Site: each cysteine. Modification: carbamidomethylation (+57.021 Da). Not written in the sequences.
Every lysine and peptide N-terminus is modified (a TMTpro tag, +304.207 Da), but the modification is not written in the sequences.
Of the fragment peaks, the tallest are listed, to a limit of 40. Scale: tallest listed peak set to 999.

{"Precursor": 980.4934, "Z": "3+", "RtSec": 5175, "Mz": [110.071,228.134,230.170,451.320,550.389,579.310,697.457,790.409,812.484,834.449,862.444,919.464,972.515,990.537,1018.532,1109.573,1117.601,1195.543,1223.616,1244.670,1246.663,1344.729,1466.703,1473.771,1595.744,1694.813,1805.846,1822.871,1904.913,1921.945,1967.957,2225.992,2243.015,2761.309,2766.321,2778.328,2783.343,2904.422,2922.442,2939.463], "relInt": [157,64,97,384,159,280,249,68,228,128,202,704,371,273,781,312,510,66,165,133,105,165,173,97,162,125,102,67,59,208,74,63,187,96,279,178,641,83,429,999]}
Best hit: Q(-nh3)YPWGVVQVENENHCDFVK - 75%
Fragment ions: 110.07 is imm H, 228.13 is VQ internal, 451.32 is y1, 550.39 is y2, 579.31 is b2, 697.46 is y3, 812.48 is y4, 834.45 is a4, 862.44 is b4, 919.46 is b5, 972.52 is y5, 990.54 is a6, 1018.53 is b6, 1109.57 is y6, 1117.60 is b7, 1195.54 is b17^2, 1223.62 is y7, 1344.73 is b9, 1466.70 is y9, 1473.77 is b10, 1595.74 is y10, 1694.81 is y11, 1805.85 is y12-NH3, 1822.87 is y12, 1904.91 is y13-NH3, 1921.95 is y13, 1967.96 is b14, 2225.99 is b16-NH3, 2243.02 is b16, 2939.46 is prec

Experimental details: Sample species: Rattus norvegicus. The sample: material: hippocampus; time: young adult (8 weeks old at start); tmt mix: ethanol gavage and water gavage rats; fraction: 5. The protease used was trypsin. Measurements were performed with Q Exactive HF as the instrument.